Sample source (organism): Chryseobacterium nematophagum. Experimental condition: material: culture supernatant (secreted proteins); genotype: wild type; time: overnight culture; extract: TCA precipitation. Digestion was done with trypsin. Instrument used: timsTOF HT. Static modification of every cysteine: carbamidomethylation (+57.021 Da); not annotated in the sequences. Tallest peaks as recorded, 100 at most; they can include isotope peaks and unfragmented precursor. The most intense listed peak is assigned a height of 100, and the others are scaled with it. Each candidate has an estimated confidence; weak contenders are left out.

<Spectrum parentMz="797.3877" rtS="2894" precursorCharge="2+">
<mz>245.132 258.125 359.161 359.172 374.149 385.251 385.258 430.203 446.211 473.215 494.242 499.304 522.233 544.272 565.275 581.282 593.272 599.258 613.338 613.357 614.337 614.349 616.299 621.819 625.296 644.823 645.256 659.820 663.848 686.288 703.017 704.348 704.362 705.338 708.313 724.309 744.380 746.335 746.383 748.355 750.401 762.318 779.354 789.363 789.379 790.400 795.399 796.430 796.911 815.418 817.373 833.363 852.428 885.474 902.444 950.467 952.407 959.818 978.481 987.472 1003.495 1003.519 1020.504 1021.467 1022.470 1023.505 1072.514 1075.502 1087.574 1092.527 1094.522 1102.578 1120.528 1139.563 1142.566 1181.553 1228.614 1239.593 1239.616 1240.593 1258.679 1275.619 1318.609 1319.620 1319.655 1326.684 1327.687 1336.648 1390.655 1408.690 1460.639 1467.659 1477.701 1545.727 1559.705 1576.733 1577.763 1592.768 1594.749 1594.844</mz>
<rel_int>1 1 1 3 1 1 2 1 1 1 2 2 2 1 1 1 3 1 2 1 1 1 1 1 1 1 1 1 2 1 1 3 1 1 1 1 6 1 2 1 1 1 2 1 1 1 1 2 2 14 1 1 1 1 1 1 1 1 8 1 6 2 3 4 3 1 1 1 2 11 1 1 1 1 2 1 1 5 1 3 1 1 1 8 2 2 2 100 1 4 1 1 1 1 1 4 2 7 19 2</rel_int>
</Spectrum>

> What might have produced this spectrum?
1. WAPFNYAMNNPIR - high, 99%

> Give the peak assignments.
- b2+, 258.125
- internal PFN, 359.172
- y3+, 385.258
- y4+, 499.304
- internal PFNY, 522.233
- internal PFNYA, 593.272
- b5-NH3+, 599.258
- y5+, 613.338
- y5+ isotope, 614.337
- b5+, 616.299
- y12++, 704.348
- internal PFNYAM, 724.309
- y6+, 744.380
- b6-NH3+, 762.318
- b6+, 779.354
- y7+, 815.418
- b7-NH3+, 833.363
- y8+, 978.481
- y9-NH3+, 1075.502
- y9+, 1092.527
- y10+, 1239.593
- y10+ isotope, 1240.593
- y11-NH3+, 1319.620
- y11+, 1336.648
- y12-NH3+, 1390.655

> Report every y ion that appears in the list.
y3, y4, y5, y6, y7, y8, y9, y10, y11 and y12.

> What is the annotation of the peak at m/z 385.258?
It is y3+ at m/z 385.258: the last 3 residues (PIR), charge 1+.

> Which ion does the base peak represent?
m/z 1336.648 is y11+: the last 11 residues (PFNYAMNNPIR), charge 1+.

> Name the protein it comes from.
RHS repeat-associated core domain-containing protein (D1632_05400, A0A3M7LE95), residues 888 to 900.